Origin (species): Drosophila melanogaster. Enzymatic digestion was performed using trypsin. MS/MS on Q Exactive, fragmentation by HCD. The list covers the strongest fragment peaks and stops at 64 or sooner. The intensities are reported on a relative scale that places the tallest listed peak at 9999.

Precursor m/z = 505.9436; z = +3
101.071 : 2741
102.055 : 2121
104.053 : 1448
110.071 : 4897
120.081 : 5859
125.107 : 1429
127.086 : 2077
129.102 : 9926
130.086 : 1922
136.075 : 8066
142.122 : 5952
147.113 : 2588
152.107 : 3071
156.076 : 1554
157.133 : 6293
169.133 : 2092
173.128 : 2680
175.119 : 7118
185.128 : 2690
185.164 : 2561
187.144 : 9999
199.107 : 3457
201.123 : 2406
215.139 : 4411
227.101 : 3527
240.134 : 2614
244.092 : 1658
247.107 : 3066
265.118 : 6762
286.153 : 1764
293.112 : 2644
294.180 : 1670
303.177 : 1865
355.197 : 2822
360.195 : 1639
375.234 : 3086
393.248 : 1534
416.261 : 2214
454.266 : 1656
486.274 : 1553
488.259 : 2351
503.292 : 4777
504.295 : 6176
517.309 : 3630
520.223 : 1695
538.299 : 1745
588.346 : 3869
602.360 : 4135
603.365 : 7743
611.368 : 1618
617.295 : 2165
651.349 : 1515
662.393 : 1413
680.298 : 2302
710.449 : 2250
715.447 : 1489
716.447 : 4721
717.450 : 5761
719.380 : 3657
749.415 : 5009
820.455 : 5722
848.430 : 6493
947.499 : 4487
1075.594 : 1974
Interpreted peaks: immonium Q (101.071), immonium E (102.055), immonium M (104.053), y1 (175.119), a2 (187.144), b2 (215.139), y2-17 (286.153), b3-18 (294.180), y2 (303.177), int PEK (355.197), y6^2 (360.195), y3 (416.261), int PEKV (454.266), y4 (517.309), y9^2 (538.299), y5 (588.346), y11^2 (651.349), y6 (719.380), y7 (848.430), y8 (947.499), y9 (1075.594)
Possible peptides:
1. LTPEKVEMATLQR (firm)
PTMs: none | Elemental formula: C65H114N18O21S | Calculated monoisotopic mass: 1514.8127 Da | Backbone bonds with an ion: 10 of 12 | Protein: Proteasome subunit alpha type-4 (Prosalpha3, P18053) | Position in protein: 209-221 | Taxon: Drosophila melanogaster